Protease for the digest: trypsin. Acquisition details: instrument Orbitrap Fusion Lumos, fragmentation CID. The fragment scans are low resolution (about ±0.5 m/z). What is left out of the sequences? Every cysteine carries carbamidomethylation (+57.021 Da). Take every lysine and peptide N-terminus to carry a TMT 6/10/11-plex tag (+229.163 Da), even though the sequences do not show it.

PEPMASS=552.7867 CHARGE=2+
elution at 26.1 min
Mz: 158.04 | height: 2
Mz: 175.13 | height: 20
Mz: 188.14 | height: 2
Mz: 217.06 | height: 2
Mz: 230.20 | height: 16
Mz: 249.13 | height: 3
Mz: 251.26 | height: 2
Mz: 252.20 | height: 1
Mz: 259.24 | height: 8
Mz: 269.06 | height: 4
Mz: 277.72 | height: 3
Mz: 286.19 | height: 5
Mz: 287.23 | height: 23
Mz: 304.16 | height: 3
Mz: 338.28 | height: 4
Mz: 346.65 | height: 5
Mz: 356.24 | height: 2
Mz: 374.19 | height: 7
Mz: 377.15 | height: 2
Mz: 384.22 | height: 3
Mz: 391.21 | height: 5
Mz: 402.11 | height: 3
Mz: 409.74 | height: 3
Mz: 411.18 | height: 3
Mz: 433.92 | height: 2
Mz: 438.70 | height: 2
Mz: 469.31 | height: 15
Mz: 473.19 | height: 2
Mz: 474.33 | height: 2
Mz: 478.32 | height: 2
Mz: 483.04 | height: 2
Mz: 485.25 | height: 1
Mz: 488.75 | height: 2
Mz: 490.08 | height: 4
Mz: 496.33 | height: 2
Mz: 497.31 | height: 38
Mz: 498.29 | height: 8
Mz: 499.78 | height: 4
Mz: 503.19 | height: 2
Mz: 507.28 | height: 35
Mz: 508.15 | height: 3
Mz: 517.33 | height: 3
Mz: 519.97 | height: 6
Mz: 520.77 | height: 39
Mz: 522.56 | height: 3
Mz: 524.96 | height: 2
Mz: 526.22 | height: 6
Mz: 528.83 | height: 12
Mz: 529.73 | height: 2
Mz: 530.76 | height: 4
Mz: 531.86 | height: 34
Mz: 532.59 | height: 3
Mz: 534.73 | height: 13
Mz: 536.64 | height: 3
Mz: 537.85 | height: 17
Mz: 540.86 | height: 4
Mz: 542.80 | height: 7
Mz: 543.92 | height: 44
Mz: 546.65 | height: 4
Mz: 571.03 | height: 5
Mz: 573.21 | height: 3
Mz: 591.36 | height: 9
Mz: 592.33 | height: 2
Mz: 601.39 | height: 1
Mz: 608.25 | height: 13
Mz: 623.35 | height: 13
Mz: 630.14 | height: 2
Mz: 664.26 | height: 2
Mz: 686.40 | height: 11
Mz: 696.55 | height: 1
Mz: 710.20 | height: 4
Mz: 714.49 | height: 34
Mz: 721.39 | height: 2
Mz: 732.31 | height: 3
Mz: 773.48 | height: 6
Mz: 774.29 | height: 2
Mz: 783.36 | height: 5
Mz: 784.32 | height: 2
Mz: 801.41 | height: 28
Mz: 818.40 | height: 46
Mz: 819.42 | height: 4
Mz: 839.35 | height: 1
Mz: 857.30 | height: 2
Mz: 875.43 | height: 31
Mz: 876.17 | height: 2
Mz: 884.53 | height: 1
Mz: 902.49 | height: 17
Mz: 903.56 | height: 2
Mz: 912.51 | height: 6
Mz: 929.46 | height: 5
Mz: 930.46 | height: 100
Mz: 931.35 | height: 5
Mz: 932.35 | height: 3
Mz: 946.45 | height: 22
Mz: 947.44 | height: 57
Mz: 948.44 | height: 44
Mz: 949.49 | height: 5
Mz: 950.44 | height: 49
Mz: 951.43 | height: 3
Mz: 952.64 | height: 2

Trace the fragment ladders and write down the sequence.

Precursor m/z 552.7867, charge 2+, neutral mass 1103.559 Da.

In the y series, reading runs from the C-terminus and begins at water plus a proton (19.018):
y1 175.13: +156.11 = R
y2 304.16: +129.03 = E
y3 391.21: +87.05 = S
y5 608.25: +217.04 = maybe C(+57.02) + G; order not shown
y6 721.39: +113.14 = L/I
y7 818.40: +97.01 = P
Last y ion to MH+: 286.17 = G with the terminal +229.16

Beginning at a proton (1.007), read the b ions from the N-terminus:
b1 287.23: +286.22 = G with the terminal +229.16
b2 384.22: +96.99 = P
b3 497.31: +113.09 = L/I
b5 714.49: +217.18 = maybe C(+57.02) + G; order not shown
b6 801.41: +86.92 = S
b7 930.46: +129.05 = E
Delta (MH+ - H2O - last b): 156.10 = R

Putting the steps together: GPL[gap 217.18]SER. This is not a full sequence. Mass does not tell L from I, so L stands for either.

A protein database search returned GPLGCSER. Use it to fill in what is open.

217.18 = GC[Carbamidomethyl] (calculated 217.052)
The whole peptide comes to 1103.560 Da, against 1103.559 measured.

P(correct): 0.99
Assigned peaks:
- y(1), 175.13
- y(2), 304.16
- y(3), 391.21
- y(5), 608.25
- y(6), 721.39
- y(7), 818.40
- y(7)^2, 409.74
- b(1), 287.23
- b(2), 384.22
- b(3), 497.31
- b(5), 714.49
- b(6), 801.41
- b(7), 930.46
- y(2)-H2O, 286.19
- y(3)-NH3, 374.19
- b(6)-H2O, 783.36
- b(7)-H2O, 912.51
- a(1), 259.24
- a(2), 356.24
- a(3), 469.31
- a(5), 686.40
- a(7), 902.49
- prec-H2O^2, 543.92
- b(3) M+1, 498.29
- b(6)-H2O M+1, 784.32
- y(7) M+1, 819.42
- b(7) M+1, 931.35